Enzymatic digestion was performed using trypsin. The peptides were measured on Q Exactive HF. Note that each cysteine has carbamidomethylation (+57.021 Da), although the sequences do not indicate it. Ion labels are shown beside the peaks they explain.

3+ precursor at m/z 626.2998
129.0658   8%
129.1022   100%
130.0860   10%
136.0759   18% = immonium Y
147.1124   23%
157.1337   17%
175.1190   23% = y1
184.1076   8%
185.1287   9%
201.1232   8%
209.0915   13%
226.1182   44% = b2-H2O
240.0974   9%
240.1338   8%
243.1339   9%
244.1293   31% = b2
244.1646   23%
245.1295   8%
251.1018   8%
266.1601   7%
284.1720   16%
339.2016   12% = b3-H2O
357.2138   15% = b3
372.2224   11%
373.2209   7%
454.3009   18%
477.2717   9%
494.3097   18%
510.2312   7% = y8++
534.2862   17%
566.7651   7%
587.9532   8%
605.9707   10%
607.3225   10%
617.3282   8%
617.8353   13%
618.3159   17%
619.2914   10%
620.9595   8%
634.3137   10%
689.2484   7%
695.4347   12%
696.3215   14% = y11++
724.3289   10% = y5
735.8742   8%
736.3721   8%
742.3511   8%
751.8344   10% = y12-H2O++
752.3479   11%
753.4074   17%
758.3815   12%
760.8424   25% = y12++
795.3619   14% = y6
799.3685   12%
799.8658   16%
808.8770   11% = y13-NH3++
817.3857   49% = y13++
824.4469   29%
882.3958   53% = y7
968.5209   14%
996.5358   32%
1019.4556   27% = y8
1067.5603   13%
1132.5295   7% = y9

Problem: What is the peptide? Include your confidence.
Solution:
* DKLEMQLHSAQEYER (near certain)

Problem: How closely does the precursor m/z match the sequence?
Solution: The deviation from the calculated m/z of 626.3001 is -0.5 ppm.